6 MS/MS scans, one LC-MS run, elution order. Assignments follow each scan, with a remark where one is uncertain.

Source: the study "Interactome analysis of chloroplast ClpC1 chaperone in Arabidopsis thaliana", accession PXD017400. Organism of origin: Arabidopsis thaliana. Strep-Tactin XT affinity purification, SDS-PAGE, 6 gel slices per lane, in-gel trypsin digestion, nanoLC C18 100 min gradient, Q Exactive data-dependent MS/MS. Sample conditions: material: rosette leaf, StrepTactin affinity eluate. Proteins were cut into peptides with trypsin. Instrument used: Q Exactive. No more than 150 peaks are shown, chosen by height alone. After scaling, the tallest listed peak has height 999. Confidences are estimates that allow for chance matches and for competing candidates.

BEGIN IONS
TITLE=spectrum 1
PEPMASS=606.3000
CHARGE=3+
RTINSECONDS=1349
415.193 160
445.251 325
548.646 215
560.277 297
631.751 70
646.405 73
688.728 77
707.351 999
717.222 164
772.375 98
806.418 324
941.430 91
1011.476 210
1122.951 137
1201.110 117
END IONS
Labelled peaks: 445.251 [y4]; 560.277 [y5 +D]; 707.351 [y6 +F]; 806.418 [y7 +V]; 772.375 [y15++]; 1011.476 [b10]
Peptide: C[Carbamidomethyl]IVAHSSGQAVFDGNVR
How sure: 0.90

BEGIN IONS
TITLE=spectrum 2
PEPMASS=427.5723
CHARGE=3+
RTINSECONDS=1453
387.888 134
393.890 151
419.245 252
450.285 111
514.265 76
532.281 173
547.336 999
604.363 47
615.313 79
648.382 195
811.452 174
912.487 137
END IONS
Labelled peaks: 450.285 [y3 +FRK]; 547.336 [y4 +P]; 648.382 [y5 +T]; 811.452 [y6 +Y]; 912.487 [y7 +T]; 393.890 [y10+++ +PGL]; 615.313 [b6-H2O]; 532.281 [internal PGLTY]
Peptide: TPGLTYTPFRK
How sure: 0.99

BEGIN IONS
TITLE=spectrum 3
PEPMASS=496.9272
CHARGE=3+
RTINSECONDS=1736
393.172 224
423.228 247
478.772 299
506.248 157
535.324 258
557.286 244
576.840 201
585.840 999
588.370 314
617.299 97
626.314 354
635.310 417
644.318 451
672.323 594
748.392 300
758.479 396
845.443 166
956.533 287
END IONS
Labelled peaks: 393.172 [y3 +MDK]; 635.310 [y5 +EI]; 748.392 [y6 +L]; 845.443 [y7 +P]; 423.228 [y7++]; 557.286 [b5]; 644.318 [b6 +S]; 617.299 [y5-H2O]; 672.323 [y12-NH3++]; 626.314 [b6-H2O]
Peptide: KLEDASPLEIMDK
How sure: 0.90

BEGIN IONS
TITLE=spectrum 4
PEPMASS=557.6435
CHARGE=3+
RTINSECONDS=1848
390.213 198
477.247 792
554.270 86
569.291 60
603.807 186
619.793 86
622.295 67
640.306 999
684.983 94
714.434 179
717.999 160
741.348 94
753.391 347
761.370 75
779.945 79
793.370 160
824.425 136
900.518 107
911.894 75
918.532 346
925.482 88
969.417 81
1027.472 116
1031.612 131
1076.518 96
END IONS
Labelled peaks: 390.213 [y4]; 477.247 [y5 +S]; 640.306 [y6 +Y]; 753.391 [y7 +L]; 824.425 [y8 +A]; 925.482 [y9 +T]; 918.532 [b8]; 1031.612 [b9 +L]; 622.295 [y6-H2O]; 900.518 [b8-H2O]
Peptide: EKLIYVTALYSGTGR
How sure: 0.90

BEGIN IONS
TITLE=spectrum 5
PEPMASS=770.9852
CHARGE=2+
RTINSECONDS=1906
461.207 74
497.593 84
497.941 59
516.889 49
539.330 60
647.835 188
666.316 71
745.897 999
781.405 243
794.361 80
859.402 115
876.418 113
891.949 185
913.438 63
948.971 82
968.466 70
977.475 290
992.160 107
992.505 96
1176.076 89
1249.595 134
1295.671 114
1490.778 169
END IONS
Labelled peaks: nothing assigned
Peptide: unknown

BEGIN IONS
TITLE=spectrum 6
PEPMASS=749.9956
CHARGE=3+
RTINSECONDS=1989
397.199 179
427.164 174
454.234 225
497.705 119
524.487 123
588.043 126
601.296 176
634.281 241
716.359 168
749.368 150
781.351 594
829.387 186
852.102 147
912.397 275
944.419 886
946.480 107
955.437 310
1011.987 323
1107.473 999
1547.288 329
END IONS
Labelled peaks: 454.234 [y4]; 601.296 [y5 +F]; 829.387 [y7 +NN]; 944.419 [y8 +D]; 1107.473 [y9 +Y]; 634.281 [b5]; 781.351 [b6 +F]; 912.397 [b7 +M]
Peptide: KFNDEFMTQYDNNFGYSK
How sure: 0.90